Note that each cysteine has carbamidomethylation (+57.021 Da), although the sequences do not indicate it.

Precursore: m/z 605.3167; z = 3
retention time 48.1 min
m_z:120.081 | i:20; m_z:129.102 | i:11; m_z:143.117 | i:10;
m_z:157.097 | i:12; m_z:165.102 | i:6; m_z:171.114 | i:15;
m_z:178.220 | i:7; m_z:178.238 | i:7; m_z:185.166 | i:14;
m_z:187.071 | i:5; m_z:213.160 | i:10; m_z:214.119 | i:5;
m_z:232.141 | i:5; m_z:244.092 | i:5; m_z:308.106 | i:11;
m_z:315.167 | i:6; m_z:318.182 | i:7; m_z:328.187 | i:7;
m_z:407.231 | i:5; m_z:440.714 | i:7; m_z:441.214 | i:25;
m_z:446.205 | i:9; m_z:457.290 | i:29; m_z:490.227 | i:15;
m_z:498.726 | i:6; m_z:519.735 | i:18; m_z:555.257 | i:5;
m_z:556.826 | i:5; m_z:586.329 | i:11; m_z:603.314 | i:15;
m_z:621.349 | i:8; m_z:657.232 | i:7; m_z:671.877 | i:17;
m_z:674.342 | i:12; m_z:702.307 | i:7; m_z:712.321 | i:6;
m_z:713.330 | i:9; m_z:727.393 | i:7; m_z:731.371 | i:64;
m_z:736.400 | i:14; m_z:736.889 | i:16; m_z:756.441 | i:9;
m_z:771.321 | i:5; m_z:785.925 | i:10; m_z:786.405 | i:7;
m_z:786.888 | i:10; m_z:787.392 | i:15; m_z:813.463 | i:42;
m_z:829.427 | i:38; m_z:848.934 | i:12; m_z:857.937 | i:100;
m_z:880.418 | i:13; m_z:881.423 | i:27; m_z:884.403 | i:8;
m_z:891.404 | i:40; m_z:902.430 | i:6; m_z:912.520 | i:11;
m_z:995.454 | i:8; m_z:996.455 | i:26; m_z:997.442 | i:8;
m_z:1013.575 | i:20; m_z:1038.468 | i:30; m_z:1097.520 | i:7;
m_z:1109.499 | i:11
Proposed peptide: VGGEETEVTVGGLEPGRK, 0.99
Elemental formula: C76H128N22O29
Precursor mass error: +3.6 ppm
Backbone bonds with an ion: 13 of 17
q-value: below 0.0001
Neutral mass: 1812.928 Da
Order not shown by the fragments: G12-L13, P15-K18
Peak identities: a(2) 129.10, b(2) 157.10, internal GE 187.07, b(3) 214.12, internal GGE 244.09, internal TVGG 315.17, y(8)^2+ 407.23, y(4) 457.29, y(11)^2+ 556.83, y(5) 586.33, y(12)^2+ 621.35, y(13)^2+ 671.88, b(7) 702.31, y(14)-H2O^2+ 727.39, y(14)^2+ 736.40, y(7) 756.44, y(8) 813.46, y(16)^2+ 829.43, y(17)-H2O^2+ 848.93, y(17)^2+ 857.94, b(9)-H2O 884.40, y(9) 912.52, y(10) 1013.58, b(12)-H2O 1097.52
Looks chimeric with: VAFCGAIEEGR, 2+, precursor 604.79. Ions: b(2) 171.11, y(2) 232.14, b(3) 318.18, y(4) 490.23, y(5) 603.31, y(7) 731.37, y(8) 891.40, y(9) 1038.47

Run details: Enzymatic digestion was performed using trypsin. Mass spectrometer Orbitrap Fusion Lumos, fragmentation HCD.